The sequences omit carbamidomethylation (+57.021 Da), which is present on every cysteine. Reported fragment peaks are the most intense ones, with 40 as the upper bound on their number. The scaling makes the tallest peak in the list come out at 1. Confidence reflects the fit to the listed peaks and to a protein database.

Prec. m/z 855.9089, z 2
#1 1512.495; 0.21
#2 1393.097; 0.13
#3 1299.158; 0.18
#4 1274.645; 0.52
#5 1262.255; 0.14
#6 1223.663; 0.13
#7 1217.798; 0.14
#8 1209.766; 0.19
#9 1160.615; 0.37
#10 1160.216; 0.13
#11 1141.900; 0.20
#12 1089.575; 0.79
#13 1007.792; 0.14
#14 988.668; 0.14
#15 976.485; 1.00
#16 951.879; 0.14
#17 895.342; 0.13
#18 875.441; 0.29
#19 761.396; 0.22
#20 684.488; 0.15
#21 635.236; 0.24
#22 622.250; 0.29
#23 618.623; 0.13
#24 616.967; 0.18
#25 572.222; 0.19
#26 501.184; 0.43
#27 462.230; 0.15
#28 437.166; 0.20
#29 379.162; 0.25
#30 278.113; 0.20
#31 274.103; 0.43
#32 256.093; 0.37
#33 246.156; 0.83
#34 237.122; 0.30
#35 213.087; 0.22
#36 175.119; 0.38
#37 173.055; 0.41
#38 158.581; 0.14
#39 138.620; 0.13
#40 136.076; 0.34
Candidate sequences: {"[+43.0058]-ETYNALTNWLTDAR": "99%"}
Mods: carbamylation on the N-terminus
Molecular formula: C74H111N21O26
Share of listed intensity explained: 63%
Residues whose order the peaks leave open: W9-L10, T11-D12
Fragment assignments:
ion	m/z
y1	175.119
y2	246.156
y4	462.230
y6	761.396
y7	875.441
y8	976.485
y9	1089.575
y10	1160.615
y11	1274.645
b1	173.055
b2	274.103
b3	437.166
b5	622.250
b2-H2O	256.093
internal YN	278.113
internal TYN	379.162
immonium Y	136.076

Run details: The sample was sourced from Homo sapiens. Cleavage enzyme: trypsin. Precursors were fragmented using HCD.